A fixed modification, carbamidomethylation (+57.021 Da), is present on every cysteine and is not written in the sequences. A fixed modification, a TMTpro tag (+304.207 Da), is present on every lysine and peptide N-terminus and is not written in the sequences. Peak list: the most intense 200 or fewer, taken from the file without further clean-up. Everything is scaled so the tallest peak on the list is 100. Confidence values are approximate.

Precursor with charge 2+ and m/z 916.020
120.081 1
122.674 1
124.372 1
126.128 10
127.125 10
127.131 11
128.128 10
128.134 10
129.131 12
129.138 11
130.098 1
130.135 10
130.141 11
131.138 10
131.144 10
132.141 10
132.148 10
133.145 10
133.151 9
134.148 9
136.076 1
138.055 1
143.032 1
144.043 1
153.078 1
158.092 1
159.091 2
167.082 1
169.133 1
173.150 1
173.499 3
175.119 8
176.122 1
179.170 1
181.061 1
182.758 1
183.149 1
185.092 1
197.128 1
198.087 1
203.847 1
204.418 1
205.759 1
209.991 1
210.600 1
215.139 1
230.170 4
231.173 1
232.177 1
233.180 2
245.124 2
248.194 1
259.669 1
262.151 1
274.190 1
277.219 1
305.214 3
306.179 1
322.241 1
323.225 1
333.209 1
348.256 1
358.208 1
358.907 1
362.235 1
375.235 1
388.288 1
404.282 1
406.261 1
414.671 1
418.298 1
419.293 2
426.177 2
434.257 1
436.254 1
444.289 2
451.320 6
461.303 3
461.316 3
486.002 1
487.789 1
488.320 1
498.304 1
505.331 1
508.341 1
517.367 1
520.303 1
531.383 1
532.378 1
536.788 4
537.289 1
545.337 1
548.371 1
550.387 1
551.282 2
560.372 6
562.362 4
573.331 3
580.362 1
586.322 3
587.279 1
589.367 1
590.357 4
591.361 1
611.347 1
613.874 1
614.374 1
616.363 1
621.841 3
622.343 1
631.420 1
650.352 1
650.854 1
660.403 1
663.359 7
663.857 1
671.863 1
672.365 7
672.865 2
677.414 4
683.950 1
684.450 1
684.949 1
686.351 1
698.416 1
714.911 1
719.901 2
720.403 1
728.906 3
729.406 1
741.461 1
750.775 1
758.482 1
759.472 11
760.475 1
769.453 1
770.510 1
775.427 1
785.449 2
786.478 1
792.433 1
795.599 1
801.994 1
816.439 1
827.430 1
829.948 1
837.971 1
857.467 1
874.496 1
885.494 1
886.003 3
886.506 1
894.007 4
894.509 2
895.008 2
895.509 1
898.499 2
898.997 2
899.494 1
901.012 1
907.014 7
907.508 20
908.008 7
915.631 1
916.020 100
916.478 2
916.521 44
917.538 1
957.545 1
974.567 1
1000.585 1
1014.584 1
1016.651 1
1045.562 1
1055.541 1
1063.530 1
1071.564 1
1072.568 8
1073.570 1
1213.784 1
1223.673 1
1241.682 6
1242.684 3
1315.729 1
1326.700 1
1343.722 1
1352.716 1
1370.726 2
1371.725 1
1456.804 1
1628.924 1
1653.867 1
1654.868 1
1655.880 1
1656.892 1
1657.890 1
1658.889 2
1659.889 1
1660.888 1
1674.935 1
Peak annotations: 175.12 y1 +R | 262.15 y2 +S | 375.24 y3 +L | 488.32 y4 +I | 589.37 y5 +T | 660.40 y6 +A | 759.47 y7 +V | 874.50 y8 +D | 1045.56 y10 +GN | 1241.68 y12 +PV | 1370.73 y13 +E | 461.32 b1 +R | 590.36 b2 +E | 786.48 b4 +PV | 957.55 b6 +GN | 1072.57 b7 +D | 536.79 b7++ | 586.32 b8++ +V | 621.84 b9++ +A | 1343.72 b10 +T | 672.37 b10++ | 1456.80 b11 +I | 728.91 b11++ | 785.45 b12++ +L | 158.09 y1-NH3 | 245.12 y2-NH3 | 358.21 y3-NH3 | 741.46 y7-H2O | 857.47 y8-NH3 | 1223.67 y12-H2O | 1352.72 y13-H2O | 573.33 b2-NH3 | 769.45 b4-NH3 | 1055.54 b7-NH3 | 1326.70 b10-NH3 | 663.36 b10-H2O++ | 719.90 b11-H2O++ | 562.36 a2 | 758.48 a4 | 1315.73 a10 | 907.01 p-H2O++ | 907.51 p-NH3++ | 916.02 p++ | 169.13 internal PV-CO | 197.13 internal PV | 215.14 internal TI | 305.21 intact tag | 126.13 reporter | 127.13 reporter | 127.13 reporter | 128.13 reporter | 128.13 reporter | 129.13 reporter | 129.14 reporter | 130.14 reporter | 130.14 reporter | 131.14 reporter | 131.14 reporter | 132.14 reporter | 132.15 reporter | 133.15 reporter | 133.15 reporter | 134.15 reporter | 176.12 y1 isotope | 537.29 b7++ isotope | 591.36 b2 isotope | 622.34 b9++ isotope | 663.86 b10-H2O++ isotope | 672.87 b10++ isotope | 720.40 b11-H2O++ isotope | 729.41 b11++ isotope | 760.48 y7 isotope | 908.01 p-NH3++ isotope | 916.52 p++ isotope | 1073.57 b7 isotope | 1242.68 y12 isotope | 1371.73 y13 isotope
Peptide candidates:
1. REPVGNDVATILSR [secure, 99%]
PTMs: only the fixed ones | Formula: C72[13C]7H136N22[15N]2O25 | Share of listed intensity explained: 79% | Backbone bonds with an ion: 11 of 13 | Residues the ladder does not order: P3-V4, G5-N6

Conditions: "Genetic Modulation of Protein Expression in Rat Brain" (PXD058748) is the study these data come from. Sample source (organism): Rattus norvegicus. The enzyme used for digestion was trypsin. Acquisition details: instrument Orbitrap Fusion, fragmentation HCD.